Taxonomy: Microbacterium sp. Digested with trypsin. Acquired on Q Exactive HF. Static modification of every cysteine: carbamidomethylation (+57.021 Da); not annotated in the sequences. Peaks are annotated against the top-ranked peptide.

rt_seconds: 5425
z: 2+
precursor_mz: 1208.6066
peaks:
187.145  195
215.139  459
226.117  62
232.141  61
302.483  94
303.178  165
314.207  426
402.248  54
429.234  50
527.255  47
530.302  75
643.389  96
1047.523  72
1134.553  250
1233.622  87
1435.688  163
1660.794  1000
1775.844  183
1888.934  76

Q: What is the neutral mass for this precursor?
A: First m/z − 1.00728, then × 2: 2415.199 Da.

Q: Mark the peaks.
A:
a2: 187.145
b2: 215.139
PQ internal: 226.117
y2: 232.141
y3: 303.178
b3: 314.207
y4: 402.248
y5: 530.302
y6: 643.389
y10: 1047.523
y11: 1134.553
y12: 1233.622
y14: 1435.688
y16: 1660.794
y17: 1775.844
y18: 1888.934

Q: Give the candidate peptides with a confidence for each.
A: TLVVDLDPQSDVSTGMDIQVAGR
ID confidence: very strong, 99%
Next best: none found

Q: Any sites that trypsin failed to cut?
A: Count: 0.

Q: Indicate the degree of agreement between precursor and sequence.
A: Referenced to the computed m/z of 1208.6049, the error is +1.4 ppm.

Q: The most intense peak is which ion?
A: The ion at m/z 1660.794 is y16, corresponding to the last 16 residues (PQSDVSTGMDIQVAGR), charge 1+.

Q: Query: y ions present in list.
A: y2, y3, y4, y5, y6, y10, y11, y12, y14, y16, y17 and y18.